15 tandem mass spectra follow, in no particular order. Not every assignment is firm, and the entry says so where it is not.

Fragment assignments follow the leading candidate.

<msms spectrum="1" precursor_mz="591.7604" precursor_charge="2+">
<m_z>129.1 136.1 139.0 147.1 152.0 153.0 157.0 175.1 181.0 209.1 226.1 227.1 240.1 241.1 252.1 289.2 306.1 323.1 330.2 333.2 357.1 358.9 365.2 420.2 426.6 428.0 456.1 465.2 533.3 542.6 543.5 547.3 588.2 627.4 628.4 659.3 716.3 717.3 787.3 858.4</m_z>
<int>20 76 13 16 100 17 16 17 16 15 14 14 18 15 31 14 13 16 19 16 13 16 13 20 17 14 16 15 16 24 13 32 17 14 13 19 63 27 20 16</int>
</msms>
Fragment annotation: 175.1 y1, 333.2 y3, 420.2 y4, 533.3 y5, 227.1 b2, 659.3 y7-H3PO4, 716.3 y8-H3PO4, 358.9 y8-H3PO4 2+, 787.3 y9-H3PO4, 858.4 y10-H3PO4, 209.1 b2-H2O, 465.2 b6-H2O, 717.3 y8-H3PO4 13C
Assignment: EPAAGGS(+79.97)LSGTR
Probability correct: 98%
Chemical formula: C44H76N15O21P
Precursor error: -1.3 ppm
Matched intensity: 31%
Backbone bonds with an ion: 5 of 11
Protein's organism: Mus musculus
Measured neutral mass: 1181.506 Da

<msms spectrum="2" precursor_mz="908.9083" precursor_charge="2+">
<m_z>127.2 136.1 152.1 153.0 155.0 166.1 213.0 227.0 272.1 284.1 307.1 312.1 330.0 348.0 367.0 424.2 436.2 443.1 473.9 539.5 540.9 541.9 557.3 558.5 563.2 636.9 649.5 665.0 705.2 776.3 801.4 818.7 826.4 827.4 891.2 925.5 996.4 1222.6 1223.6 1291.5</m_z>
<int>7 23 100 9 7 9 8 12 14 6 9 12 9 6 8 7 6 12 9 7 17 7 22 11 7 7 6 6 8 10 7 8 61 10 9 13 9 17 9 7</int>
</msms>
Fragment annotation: 272.1 y2, 557.3 y5, 826.4 y8, 925.5 y9, 996.4 y10, 563.2 y11 2+, 1222.6 y12, 155.0 b2, 284.1 b3, 1291.5 y13-H3PO4, 127.2 a2, 827.4 y8 13C, 1223.6 y12 13C
Assignment: GPEGSS(+79.97)PEAVPGDATIPR
Probability correct: 80%
Competing matches: GPEGS(+79.97)SPEAVPGDATIPR - 15%
Positional isomers that this scan does not fully resolve.
Protein's organism: Mus musculus
Measured neutral mass: 1815.802 Da

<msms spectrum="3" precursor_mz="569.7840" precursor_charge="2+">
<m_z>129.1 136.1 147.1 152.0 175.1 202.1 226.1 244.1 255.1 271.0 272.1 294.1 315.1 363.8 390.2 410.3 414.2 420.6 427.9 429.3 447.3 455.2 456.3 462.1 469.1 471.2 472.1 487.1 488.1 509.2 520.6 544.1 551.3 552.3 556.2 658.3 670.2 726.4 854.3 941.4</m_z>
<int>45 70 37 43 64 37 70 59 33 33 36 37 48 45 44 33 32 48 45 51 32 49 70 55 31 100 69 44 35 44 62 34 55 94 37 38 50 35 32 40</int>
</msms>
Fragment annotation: 147.1 y1, 390.2 y3, 487.1 y4, 244.1 b3, 315.1 b4, 129.1 y1-H2O, 556.2 y5-H3PO4, 726.4 y7-H3PO4, 854.3 y9-H3PO4, 941.4 y10-H3PO4, 226.1 b3-H2O, 520.6 precursor-H3PO4 2+
Assignment: VSGAGLS(+79.97)PSRK
Probability correct: 95%
Competing matches: VSGAGLSPS(+79.97)RK - 5%
Positional isomers that this scan does not fully resolve.
Chemical formula: C44H80N15O18P
Precursor error: -0.8 ppm
Matched intensity: 29%
Backbone bonds with an ion: 5 of 10
Protein's organism: Mus musculus
Measured neutral mass: 1137.553 Da

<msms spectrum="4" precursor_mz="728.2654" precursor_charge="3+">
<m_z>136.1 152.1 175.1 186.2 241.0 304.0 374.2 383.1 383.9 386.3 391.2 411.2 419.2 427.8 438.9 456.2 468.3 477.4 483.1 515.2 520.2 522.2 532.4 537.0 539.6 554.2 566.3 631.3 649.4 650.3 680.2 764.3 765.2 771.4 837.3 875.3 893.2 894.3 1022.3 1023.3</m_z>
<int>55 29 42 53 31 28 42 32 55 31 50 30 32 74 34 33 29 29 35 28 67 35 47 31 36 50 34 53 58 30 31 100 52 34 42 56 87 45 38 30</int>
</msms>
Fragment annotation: 175.1 y1, 304.0 y2, 391.2 y3, 520.2 y4, 649.4 y5, 764.3 y6, 893.2 y7, 1022.3 y8, 537.0 b4, 554.2 b5-H3PO4, 468.3 b8-H3PO4 2+, 532.4 b9-H3PO4 2+, 186.2 a2, 650.3 y5 13C, 765.2 y6 13C, 894.3 y7 13C, 1023.3 y8 13C
Assignment: NVRS(+79.97)DVS(+79.97)DQEEDEESER
Probability correct: 99%
Chemical formula: C77H125N25O45P2
Precursor error: +0.3 ppm
Matched intensity: 49%
Backbone bonds with an ion: 9 of 16
Protein's organism: Mus musculus
Measured neutral mass: 2181.774 Da

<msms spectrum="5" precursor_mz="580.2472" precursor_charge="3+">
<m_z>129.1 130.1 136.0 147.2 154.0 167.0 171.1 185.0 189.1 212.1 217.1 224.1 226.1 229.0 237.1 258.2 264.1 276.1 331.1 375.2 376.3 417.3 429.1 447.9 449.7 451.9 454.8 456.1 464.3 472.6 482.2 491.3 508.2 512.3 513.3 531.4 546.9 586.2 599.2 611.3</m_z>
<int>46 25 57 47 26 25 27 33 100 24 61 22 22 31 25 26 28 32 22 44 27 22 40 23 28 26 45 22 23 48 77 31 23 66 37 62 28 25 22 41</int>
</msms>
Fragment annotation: 147.2 y1, 276.1 y2, 375.2 y3, 512.3 y4, 611.3 y5, 217.1 b2, 331.1 b3, 129.1 y1-H2O, 258.2 y2-H2O, 454.8 y8-H3PO4 2+, 189.1 a2, 508.2 b9 2+ or y13 3+
Assignment: SENNSSNS(+79.97)DIVHVEK
Probability correct: 70%
Competing matches: SENNSS(+79.97)NSDIVHVEK - 15%; SENNS(+79.97)SNSDIVHVEK - 10%
Positional isomers that this scan does not fully resolve.
Protein's organism: Mus musculus
Measured neutral mass: 1737.720 Da

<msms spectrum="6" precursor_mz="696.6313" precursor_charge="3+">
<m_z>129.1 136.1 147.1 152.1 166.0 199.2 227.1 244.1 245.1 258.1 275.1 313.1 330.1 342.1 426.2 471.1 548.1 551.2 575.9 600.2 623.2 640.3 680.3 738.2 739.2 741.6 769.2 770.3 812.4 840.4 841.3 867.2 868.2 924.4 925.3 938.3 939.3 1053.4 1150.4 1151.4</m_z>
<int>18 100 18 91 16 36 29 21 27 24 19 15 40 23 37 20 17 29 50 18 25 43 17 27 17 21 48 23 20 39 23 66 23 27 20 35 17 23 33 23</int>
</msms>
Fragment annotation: 147.1 y1, 275.1 y2, 551.2 y4, 680.3 y5, 924.4 y7, 1053.4 y8, 1150.4 y9, 575.9 y9 2+, 244.1 b2, 623.2 b5, 738.2 b6, 867.2 b7, 938.3 b8, 769.2 b13 2+, 258.1 y2-NH3, 227.1 b2-NH3, 313.1 b3-H3PO4, 426.2 b4-H3PO4, 840.4 b8-H3PO4, 129.1 a1 or y1-H2O, 640.3 b11 2+ or b6-H3PO4, 739.2 b6 13C, 841.3 b8-H3PO4 13C, 868.2 b7 13C, 925.3 y7 13C, 939.3 b8 13C, 1151.4 y9 13C
Assignment: RSS(+79.97)LVDEAPEDEEFEQK
Probability correct: 85%
Competing matches: RS(+79.97)SLVDEAPEDEEFEQK - 15%
Positional isomers that this scan does not fully resolve.
Chemical formula: C84H131N22O38P
Precursor error: -0.6 ppm
Matched intensity: 63%
Backbone bonds with an ion: 11 of 16
Protein's organism: Mus musculus
Measured neutral mass: 2086.872 Da

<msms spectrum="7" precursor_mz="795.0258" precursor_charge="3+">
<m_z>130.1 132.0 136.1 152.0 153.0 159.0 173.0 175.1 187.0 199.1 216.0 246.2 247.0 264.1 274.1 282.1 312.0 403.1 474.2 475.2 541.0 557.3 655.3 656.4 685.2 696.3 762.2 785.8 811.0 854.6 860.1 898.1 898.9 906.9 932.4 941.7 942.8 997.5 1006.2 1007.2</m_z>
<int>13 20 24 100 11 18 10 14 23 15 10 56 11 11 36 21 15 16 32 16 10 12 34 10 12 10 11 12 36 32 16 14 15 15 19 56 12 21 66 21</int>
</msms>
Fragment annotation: nothing assigned
Assignment: unassigned
Measured neutral mass: 2382.056 Da

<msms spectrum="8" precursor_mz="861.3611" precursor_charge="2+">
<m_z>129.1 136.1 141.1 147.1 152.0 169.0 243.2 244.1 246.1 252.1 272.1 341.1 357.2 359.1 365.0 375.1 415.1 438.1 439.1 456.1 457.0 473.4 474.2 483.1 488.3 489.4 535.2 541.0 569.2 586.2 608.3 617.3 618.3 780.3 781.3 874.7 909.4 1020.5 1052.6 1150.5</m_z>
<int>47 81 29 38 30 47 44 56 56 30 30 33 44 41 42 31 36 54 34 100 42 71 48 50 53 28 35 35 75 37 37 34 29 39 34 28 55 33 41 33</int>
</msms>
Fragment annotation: 147.1 y1, 246.1 y2, 375.1 y3, 488.3 y4, 617.3 y5, 780.3 y6, 909.4 y7, 1150.5 y9, 129.1 y1-H2O, 272.1 b3-H3PO4, 359.1 b4-H3PO4, 136.1 imm. Y
Assignment: SS(+79.97)DSDLQEYELEVK
Probability correct: 45%
Competing matches: S(+79.97)SDSDLQEYELEVK - 40%; SSDS(+79.97)DLQEYELEVK - 15%
Positional isomers that this scan does not fully resolve.
Protein's organism: Mus musculus
Measured neutral mass: 1720.708 Da

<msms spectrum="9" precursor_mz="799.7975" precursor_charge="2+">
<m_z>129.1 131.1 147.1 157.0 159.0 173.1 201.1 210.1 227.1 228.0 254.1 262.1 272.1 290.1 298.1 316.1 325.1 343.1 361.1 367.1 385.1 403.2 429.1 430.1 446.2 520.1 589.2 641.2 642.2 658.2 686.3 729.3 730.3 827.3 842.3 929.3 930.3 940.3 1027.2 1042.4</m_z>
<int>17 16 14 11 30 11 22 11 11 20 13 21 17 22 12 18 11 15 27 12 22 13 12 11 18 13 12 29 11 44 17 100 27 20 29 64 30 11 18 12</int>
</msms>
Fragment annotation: 147.1 y1, 262.1 y2, 520.1 y4, 159.0 b2, 361.1 b4, 129.1 y1-H2O, 589.2 y5-H3PO4, 827.3 y7-H3PO4, 940.3 y8-H3PO4, 1027.2 y9-H3PO4, 228.0 b3-H2O, 343.1 b4-H2O, 131.1 a2, 446.2 a5
Assignment: ASSDLSIAS(+79.97)S(+79.97)EEDK
Probability correct: 55%
Competing matches: ASSDLS(+79.97)IASS(+79.97)EEDK - 30%; ASSDLS(+79.97)IAS(+79.97)SEEDK - 10%
Positional isomers that this scan does not fully resolve.
Protein's organism: Mus musculus
Measured neutral mass: 1597.580 Da

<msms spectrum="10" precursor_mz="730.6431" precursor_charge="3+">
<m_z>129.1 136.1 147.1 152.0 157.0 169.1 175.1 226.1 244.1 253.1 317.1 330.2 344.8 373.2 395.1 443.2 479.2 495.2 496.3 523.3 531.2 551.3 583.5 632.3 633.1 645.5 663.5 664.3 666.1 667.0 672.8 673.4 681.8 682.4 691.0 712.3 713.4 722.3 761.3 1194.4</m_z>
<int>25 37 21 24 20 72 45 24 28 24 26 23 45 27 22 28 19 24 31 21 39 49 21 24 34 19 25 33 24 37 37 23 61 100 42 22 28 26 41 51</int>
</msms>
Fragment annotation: 147.1 y1, 175.1 y3 2+, 496.3 y4, 664.3 y6, 761.3 y7, 253.1 b2, 551.3 b6, 344.8 b7 2+, 395.1 b8 2+, 495.2 b10 2+, 682.4 b20 3+, 129.1 y1-H2O, 244.1 y2-H2O, 479.2 y4-NH3, 666.1 b14-H3PO4 2+, 523.3 a6
Assignment: HDAGGIHTEASADS(+79.97)PPAFSDK
Probability correct: 85%
Competing matches: HDAGGIHTEAS(+79.97)ADSPPAFSDK - 15%
Positional isomers that this scan does not fully resolve.
Chemical formula: C89H133N26O37P
Precursor error: +0.6 ppm
Matched intensity: 42%
Backbone bonds with an ion: 10 of 20
Protein's organism: Mus musculus
Measured neutral mass: 2188.907 Da

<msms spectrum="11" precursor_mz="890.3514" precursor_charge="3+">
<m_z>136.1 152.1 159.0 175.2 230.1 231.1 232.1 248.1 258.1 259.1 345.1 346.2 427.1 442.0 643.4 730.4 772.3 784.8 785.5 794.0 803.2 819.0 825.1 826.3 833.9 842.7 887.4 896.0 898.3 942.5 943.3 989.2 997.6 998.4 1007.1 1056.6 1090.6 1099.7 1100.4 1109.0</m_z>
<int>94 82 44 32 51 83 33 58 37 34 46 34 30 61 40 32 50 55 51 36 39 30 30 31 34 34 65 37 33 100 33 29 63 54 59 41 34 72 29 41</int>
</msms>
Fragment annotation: nothing assigned
Assignment: unknown
Measured neutral mass: 2668.032 Da

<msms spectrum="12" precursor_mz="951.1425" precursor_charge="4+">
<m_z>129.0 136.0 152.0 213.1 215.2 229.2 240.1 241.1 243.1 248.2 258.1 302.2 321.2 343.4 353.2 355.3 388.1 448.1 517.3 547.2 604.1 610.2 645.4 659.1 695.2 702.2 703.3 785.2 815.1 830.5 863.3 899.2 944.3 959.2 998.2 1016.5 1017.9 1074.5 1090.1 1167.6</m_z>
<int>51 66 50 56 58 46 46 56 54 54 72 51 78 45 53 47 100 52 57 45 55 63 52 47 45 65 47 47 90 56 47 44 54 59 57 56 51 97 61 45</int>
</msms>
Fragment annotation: nothing assigned
Assignment: none found
Measured neutral mass: 3800.541 Da

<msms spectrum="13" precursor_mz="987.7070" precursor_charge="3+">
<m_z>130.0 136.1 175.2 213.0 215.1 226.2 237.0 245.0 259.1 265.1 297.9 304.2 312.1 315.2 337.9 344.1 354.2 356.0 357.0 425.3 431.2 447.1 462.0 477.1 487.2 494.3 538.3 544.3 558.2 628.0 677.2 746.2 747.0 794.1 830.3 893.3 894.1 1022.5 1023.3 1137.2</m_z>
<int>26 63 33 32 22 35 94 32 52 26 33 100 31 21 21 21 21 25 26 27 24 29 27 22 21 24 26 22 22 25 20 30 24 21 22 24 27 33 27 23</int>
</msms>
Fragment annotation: nothing assigned
Assignment: unknown
Measured neutral mass: 2960.099 Da

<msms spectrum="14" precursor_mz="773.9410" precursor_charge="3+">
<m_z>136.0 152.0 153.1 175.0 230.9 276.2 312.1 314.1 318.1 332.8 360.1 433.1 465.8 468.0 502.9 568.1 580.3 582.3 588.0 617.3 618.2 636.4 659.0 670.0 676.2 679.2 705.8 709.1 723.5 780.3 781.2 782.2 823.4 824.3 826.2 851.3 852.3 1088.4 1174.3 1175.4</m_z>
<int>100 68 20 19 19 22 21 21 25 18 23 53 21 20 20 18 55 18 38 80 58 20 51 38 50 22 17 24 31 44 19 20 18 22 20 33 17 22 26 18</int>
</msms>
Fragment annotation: nothing assigned
Assignment: no reliable match
Measured neutral mass: 2318.801 Da

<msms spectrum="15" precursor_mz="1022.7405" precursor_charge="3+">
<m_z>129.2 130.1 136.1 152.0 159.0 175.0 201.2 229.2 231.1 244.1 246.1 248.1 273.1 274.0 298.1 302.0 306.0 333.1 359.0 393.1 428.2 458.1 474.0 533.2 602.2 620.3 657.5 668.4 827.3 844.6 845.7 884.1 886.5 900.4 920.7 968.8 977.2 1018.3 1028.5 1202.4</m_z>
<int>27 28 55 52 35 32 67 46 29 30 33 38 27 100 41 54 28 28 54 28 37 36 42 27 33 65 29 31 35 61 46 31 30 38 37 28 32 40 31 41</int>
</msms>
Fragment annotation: nothing assigned
Assignment: unknown
Measured neutral mass: 3065.200 Da

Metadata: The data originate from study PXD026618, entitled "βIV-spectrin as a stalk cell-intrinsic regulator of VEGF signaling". Sample source (organism): Mus musculus. Instrument used: Orbitrap Fusion Lumos. MS2 resolution: low (0.5 m/z tolerance).